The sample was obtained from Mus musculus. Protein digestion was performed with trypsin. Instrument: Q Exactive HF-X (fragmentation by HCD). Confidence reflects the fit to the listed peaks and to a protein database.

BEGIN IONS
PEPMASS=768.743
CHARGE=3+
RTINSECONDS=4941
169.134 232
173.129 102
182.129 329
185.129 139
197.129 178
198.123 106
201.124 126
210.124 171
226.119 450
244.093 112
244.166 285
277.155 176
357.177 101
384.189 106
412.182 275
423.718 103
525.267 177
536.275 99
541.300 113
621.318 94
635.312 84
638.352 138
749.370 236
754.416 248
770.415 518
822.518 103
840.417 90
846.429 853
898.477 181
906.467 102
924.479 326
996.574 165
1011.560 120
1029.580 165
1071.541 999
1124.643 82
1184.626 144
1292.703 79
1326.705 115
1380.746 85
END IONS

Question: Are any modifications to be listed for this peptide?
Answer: No modification to report.

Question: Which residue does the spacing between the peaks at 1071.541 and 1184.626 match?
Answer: The match is leucine or isoleucine (L/I): gap 113.085, residue mass 113.084.

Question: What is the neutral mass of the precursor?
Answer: 2303.207 Da, the result of (m/z minus 1.00728) times 3.

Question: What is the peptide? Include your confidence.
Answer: ALLQDPASQPVLPQPQMAFPR (confident, 99%)

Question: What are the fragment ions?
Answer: PV-CO internal 169.13 | b2 185.13 | PV internal 197.13 | QP-CO internal 198.12 | y3^2 210.12 | QP internal 226.12 | QD internal 244.09 | LQD internal 357.18 | PASQ internal 384.19 | QDPA internal 412.18 | y7^2 423.72 | y9^2 536.28 | b5 541.30 | y5 621.32 | b6 638.35 | y6 749.37 | y7 846.43 | b9-H2O 906.47 | b9 924.48 | y9 1071.54 | y10 1184.63 | y12 1380.75

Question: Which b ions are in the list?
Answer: b2, b5, b6 and b9.

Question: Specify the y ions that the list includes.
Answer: y3, y5, y6, y7, y9, y10 and y12.

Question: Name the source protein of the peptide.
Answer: Mitotic deacetylase associated SANT domain protein (Mideas, E9Q2I4), residues 319 to 339.